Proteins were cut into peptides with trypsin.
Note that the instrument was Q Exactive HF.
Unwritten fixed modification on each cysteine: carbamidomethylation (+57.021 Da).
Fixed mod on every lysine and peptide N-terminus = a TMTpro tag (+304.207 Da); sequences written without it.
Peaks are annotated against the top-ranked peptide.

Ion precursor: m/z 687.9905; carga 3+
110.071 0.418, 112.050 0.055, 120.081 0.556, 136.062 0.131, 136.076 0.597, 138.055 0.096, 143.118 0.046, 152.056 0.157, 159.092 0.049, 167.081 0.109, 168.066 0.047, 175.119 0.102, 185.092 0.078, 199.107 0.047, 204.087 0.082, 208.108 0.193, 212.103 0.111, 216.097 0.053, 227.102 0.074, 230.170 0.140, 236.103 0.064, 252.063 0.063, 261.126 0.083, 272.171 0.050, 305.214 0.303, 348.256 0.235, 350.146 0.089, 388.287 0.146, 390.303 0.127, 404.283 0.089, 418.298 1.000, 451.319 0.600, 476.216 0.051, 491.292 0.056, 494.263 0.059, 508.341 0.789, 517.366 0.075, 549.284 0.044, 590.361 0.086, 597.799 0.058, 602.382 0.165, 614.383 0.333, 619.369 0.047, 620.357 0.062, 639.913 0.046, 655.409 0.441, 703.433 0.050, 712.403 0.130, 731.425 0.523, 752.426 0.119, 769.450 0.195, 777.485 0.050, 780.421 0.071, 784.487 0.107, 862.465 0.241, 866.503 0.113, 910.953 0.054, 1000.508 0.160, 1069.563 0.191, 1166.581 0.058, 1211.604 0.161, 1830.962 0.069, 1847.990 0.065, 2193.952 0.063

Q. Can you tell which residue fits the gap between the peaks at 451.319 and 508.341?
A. The gap amounts to 57.022; the matching residue is glycine (G) at residue mass 57.021.

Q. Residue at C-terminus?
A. Lysine, written K.

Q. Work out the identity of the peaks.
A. 451.319 = y1, 508.341 = y2, 655.409 = y3, 769.450 = y4, 866.503 = y5, 418.298 = b1, 602.382 = b3, 731.425 = b4, 862.465 = b5, 752.426 = y4-NH3, 390.303 = a1, 703.433 = a4, 167.081 = int. PS-H2O, 185.092 = int. PS, 212.103 = int. PN, 120.081 = immonium F, 305.214 = tag ion

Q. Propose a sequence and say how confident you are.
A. IPSEMS[Phospho]S[Phospho]PNFGK, 99%

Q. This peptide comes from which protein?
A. Sodium-dependent neutral amino acid transporter B(0)AT2 (Slc6a15, Q08469), residues 681 to 692.

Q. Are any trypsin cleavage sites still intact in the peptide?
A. Zero.

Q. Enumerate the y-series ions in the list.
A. y1, y2, y3, y4 and y5.